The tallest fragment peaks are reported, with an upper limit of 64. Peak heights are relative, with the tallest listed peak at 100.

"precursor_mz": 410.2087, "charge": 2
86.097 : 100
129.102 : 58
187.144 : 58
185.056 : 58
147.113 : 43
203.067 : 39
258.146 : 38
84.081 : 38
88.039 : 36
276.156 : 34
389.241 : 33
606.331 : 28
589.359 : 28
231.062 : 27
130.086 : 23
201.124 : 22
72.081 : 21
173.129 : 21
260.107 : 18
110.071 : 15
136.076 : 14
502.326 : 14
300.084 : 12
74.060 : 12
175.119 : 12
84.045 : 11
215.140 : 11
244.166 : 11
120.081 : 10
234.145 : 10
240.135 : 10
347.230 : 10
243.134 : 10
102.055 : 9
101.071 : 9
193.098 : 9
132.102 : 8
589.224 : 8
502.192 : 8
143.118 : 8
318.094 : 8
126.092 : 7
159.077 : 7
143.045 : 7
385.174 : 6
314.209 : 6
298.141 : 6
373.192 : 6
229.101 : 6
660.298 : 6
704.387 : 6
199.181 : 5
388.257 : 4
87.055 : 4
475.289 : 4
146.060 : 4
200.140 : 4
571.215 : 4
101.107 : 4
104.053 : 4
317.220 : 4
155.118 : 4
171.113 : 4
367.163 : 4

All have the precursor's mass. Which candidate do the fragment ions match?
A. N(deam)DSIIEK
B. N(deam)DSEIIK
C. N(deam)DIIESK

A - N(deam)DSIIEK. The b and y ions that match come to 8 for A, 6 for B and 5 for C.

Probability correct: 99%
Peak labels: 84.05 -> Imm-E-H2O | 84.08 -> Imm-K-NH3 | 86.10 -> Imm-L/I | 88.04 -> a1 | 101.11 -> Imm-K | 102.06 -> Imm-E | 129.10 -> y1-H2O | 130.09 -> y1-NH3 | 147.11 -> y1 | 173.13 -> internal SI-CO | 201.12 -> internal SI | 203.07 -> a2 | 215.14 -> internal IE-CO | 231.06 -> b2 | 243.13 -> internal IE | 258.15 -> y2-H2O | 276.16 -> y2 | 300.08 -> b3-H2O | 314.21 -> internal SII | 318.09 -> b3 | 389.24 -> y3 | 502.33 -> y4 | 589.36 -> y5 | 704.39 -> y6